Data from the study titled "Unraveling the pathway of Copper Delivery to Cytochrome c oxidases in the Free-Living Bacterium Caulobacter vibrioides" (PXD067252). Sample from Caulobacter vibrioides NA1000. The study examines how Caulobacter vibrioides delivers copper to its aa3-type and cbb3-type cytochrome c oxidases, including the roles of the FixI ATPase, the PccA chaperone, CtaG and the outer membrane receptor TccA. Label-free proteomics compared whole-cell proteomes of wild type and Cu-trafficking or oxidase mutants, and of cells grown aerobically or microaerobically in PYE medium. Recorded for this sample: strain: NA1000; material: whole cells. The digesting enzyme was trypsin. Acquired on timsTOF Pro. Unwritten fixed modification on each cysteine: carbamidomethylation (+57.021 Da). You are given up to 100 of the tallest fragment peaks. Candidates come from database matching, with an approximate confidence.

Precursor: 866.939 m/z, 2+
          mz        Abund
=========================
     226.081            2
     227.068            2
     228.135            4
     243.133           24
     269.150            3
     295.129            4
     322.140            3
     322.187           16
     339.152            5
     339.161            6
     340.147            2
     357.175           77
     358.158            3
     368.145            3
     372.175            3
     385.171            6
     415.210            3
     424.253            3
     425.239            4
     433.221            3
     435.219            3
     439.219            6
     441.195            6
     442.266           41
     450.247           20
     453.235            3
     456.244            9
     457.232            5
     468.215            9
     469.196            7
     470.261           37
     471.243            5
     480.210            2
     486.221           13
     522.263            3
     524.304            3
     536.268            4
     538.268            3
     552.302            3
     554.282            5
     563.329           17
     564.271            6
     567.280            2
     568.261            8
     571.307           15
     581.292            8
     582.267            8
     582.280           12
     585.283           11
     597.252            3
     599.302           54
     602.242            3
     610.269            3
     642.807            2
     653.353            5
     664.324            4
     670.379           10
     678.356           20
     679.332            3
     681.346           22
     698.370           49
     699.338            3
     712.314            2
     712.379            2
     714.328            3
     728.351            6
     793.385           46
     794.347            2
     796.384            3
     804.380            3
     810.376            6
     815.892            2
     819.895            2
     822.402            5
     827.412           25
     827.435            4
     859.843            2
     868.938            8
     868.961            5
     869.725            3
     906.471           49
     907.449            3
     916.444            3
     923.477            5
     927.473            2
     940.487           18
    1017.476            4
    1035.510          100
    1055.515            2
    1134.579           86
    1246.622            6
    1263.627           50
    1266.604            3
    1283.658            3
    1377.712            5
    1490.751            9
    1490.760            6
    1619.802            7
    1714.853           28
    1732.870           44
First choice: LENLEVEIDDLQFR
P(correct): 99%
Also possible: none
Mods: none | Formula: C76H121N19O27 | Theoretical neutral mass: 1731.8679 Da | Explained intensity: 77% | Bonds covered: 12 of 13
Identified fragments:
y8	1035.51
y9	1134.58
b3	357.18
b5	599.30
y10	1263.63
b6	698.37
y7	906.47
y6	793.39
p	1732.87
a4	442.27
b4	470.26
b7	827.41
b2	243.13
b6-NH3	681.35
y5	678.36
y3	450.25
b8	940.49
y4	563.33
y2	322.19
a5	571.31
internal-ENLE	486.22
b5-NH3	582.28
a6	670.38
y12	1490.75
internal-NLEV	456.24
b5-H2O	581.29
y13	1619.80
b3-H2O	339.16
b7-NH3	810.38
internal-LEVE	471.24
b8-NH3	923.48
internal-VEID	457.23
internal-NL	228.14
b4-NH3	453.24
y3-NH3	433.22
internal-EVE	358.16
b11-NH3	1266.60
b3-NH3	340.15
b9	1055.52